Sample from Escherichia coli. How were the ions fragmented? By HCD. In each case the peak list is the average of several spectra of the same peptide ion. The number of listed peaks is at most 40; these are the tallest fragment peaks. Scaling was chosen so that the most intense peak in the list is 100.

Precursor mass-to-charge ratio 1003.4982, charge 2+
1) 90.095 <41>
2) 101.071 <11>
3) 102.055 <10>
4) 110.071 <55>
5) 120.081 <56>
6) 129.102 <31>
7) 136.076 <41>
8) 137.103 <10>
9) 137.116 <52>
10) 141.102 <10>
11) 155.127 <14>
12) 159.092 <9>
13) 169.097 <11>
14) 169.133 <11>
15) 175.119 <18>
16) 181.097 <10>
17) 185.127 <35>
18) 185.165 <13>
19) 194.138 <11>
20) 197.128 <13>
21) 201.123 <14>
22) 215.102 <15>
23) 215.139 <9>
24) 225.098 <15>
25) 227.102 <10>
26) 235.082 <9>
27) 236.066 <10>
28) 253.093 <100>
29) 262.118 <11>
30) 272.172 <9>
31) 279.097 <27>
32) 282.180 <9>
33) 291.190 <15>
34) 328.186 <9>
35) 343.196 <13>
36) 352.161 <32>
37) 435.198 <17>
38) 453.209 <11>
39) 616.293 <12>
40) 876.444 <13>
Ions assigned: [(155.13, "y1"), (253.09, "b2"), (352.16, "b3"), (453.21, "b4"), (137.12, "y1-18"), (235.08, "b2-18"), (435.20, "b4-18"), (225.10, "a2"), (102.06, "Imm-E"), (110.07, "Imm-H"), (120.08, "Imm-F")]
Peptide: DHVTLGEMHSGLDFAAAVK(+8)
Match probability: 60%
Alternatives: anything else (40%)